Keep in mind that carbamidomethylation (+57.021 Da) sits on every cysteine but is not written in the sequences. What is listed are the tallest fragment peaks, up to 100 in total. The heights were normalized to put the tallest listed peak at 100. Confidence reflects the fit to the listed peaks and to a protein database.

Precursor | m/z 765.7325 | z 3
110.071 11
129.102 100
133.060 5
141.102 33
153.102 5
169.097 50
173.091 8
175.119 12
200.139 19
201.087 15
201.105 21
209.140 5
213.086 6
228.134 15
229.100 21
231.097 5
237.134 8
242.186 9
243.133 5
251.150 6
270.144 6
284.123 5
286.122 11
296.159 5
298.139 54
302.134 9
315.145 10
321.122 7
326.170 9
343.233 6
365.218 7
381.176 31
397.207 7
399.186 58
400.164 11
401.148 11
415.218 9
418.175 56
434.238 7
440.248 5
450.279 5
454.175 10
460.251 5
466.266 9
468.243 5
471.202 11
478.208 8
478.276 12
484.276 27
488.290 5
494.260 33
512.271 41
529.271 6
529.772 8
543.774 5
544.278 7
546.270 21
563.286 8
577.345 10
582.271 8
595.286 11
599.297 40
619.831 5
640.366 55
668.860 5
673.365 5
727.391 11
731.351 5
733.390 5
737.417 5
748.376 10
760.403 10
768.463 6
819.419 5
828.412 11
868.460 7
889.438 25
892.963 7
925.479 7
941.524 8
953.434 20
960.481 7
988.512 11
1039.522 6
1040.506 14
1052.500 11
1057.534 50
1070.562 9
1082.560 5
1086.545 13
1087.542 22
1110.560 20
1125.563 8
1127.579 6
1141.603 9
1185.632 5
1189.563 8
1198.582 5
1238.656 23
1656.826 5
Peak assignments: 133.06 y1; 141.10 a2; 169.10 b2; 173.09 int. AE-CO; 200.14 int. AK; 201.09 int. AE; 201.11 int. PM-CO; 213.09 int. ET-H2O; 229.10 int. PM; 231.10 int. ET; 242.19 int. LK; 270.14 a3; 284.12 int. AET-H2O; 286.12 int. PMG; 298.14 b3; 302.13 int. AET; 321.12 y3; 343.23 int. TLK; 381.18 b4-H2O; 399.19 b4; 400.16 y4-H2O; 401.15 y4-NH3; 415.22 int. AETL; 418.18 y4; 471.20 int. PMGNA; 484.28 a5; 494.26 b5-H2O; 512.27 b5; 529.27 y10++; 529.77 y10++ iso1; 546.27 y5; 599.30 int. PMGNAK; 619.83 b12++; 640.37 b6; 737.42 b7; 760.40 y7; 828.41 y16++; 868.46 b8; 889.44 y8; 925.48 b9; 960.48 y9; 1039.52 b10; 1040.51 y10-NH3; 1057.53 y10; 1082.56 a11; 1110.56 b11; 1185.63 y11; 1238.66 b12
Top candidate: PAETLKPMGNAKPAETLKPMGN (almost certain, 99%)
Intensity explained: 64%; Cleavages seen: 18 of 21; From protein: Myosin light chain kinase, smooth muscle (MYLK, Q15746); Position in protein: 1031-1052; Observed mass: 2294.176 Da

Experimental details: The biological source of the sample is Homo sapiens. Sample conditions: clinical group: histologically normal; time: adult; material: colon; extract: basic reversed-phase peptide fractionation; method: basic reversed-phase fractionation, LTQ Orbitrap Elite; fraction: 13. Precursors were fragmented using HCD.